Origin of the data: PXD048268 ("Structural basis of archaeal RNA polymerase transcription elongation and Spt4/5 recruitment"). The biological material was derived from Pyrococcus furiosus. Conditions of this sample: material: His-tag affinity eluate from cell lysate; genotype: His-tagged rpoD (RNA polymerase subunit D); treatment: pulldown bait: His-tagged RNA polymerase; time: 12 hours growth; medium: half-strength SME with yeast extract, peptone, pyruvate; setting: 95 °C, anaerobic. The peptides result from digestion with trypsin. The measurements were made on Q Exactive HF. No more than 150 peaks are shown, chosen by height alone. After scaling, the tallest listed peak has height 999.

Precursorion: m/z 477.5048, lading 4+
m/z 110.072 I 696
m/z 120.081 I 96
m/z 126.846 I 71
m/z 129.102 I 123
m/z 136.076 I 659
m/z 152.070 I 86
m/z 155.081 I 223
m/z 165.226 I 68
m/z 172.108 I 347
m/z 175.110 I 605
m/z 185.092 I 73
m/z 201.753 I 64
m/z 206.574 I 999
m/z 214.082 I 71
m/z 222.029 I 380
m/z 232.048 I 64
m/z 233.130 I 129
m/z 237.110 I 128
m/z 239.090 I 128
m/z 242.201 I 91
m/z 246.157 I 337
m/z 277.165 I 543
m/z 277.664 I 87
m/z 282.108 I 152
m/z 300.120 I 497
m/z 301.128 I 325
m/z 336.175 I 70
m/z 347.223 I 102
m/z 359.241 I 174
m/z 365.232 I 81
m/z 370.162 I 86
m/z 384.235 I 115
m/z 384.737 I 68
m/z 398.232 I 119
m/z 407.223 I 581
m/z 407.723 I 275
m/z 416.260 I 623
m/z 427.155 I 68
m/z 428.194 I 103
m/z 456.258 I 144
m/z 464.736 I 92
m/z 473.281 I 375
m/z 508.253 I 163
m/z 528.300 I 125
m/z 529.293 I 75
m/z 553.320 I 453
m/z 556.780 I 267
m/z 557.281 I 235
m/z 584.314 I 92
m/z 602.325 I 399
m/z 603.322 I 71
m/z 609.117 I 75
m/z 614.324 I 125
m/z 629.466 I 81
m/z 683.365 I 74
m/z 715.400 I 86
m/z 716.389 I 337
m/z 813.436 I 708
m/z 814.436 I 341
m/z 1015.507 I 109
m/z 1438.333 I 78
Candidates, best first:
* KVHYPGLPSDPYHGIAR, 0.99
Formula: C88H131N25O23 | Monoisotopic mass: 1905.9850 Da | Error: +2.7 ppm | Share of listed intensity explained: 60% | Cleavages seen: 11 of 16 | Taxon: Pyrococcus furiosus | Residues whose order the peaks leave open: K1-H3, P5-L7, A16-R17
Matched peaks: 246.16 y2+, 359.24 y3+, 416.26 y4+, 553.32 y5+, 277.17 y5++, 716.39 y6+, 813.44 y7+, 407.22 y7++, 464.74 y8++, 1015.51 y9+, 508.25 y9++, 556.78 y10++, 365.23 b3+, 528.30 b4+, 398.23 b7++, 347.22 b3-H2O+, 155.08 int PG, 185.09 int PS, 282.11 int PSD-H2O, 300.12 int PSD, 301.13 int HY, 110.07 H immonium, 136.08 Y immonium, 277.66 y5++ isotope, 407.72 y7++ isotope, 557.28 y10++ isotope, 814.44 y7+ isotope